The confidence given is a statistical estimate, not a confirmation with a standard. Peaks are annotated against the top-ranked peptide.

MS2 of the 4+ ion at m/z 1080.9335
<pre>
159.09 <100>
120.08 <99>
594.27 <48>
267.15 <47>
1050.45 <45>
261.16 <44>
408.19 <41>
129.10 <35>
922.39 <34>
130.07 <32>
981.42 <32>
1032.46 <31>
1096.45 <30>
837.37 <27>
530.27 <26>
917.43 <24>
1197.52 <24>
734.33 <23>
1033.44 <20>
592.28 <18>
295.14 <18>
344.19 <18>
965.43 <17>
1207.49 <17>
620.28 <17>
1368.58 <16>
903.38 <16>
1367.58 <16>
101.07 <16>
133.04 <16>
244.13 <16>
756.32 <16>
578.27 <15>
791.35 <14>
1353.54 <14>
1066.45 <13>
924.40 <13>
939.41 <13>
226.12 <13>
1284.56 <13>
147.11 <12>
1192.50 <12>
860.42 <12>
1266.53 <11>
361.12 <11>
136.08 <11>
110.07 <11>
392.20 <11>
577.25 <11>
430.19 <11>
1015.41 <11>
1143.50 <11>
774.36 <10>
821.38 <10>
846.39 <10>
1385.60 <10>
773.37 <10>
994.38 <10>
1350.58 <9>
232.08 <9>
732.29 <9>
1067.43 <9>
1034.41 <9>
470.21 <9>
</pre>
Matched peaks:
101.07 Q immonium
110.07 H immonium
120.08 F immonium
129.10 y1-H2O
133.04 C(cam) immonium
136.08 Y immonium
147.11 y1
159.09 W immonium
232.08 C[+57.0215]A internal
244.13 y2-NH3
261.16 y2
267.15 a2
295.14 b2
344.19 y3-CH4SO
361.12 C[+57.0215]AE internal
408.19 y3
430.19 GWW internal
530.27 y4-CH4SO
577.25 y4-NH3
592.28 a5
594.27 y4
620.28 b5
734.33 b6
773.37 y6-CH4SO
791.35 b7
837.37 y6
917.43 y8-CH4SO
922.39 b8
924.40 y7
981.42 y8
1015.41 b17^2
1032.46 y9-CH4SO
1050.45 b9
1096.45 y9
1197.52 b10
1207.49 y10-NH3
1266.53 b11-H2O
1284.56 b11
1353.54 y11
1367.58 b12-H2O
1368.58 b12-H2O iso1
1385.60 b12
ID: FFTSHNGMQFSTWDNDNDKYEGNC[+57.0215]AEQDGSGWWM[+15.9949]NK picked at isotope +1 (possible, 60%); alternatively FFTSHNGMQFSTWDNDNDKYEGN[+0.9840]C[+57.0215]AEQDGSGWWM[+15.9949]NK (unlikely, 15%); alternatively FFTSHNGMQFSTWDN[+0.9840]DNDKYEGNC[+57.0215]AEQDGSGWWM[+15.9949]NK (unlikely, 5%); alternatively FFTSHNGMQFSTWDNDN[+0.9840]DKYEGNC[+57.0215]AEQDGSGWWM[+15.9949]NK (unlikely, 5%)
Protein match: Fibrinogen gamma chain (FGG, A0A6J2DFB1)
Taxon: Zalophus californianus
Neutral mass: 4319.705 Da (M+1 peak)

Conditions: The sample under study is from Zalophus californianus. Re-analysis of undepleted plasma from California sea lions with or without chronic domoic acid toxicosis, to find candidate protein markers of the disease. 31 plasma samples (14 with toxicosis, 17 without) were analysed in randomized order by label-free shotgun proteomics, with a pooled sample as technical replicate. Experimental condition: material: plasma, undepleted. The enzyme used for digestion was trypsin. The data come from Orbitrap Fusion Lumos.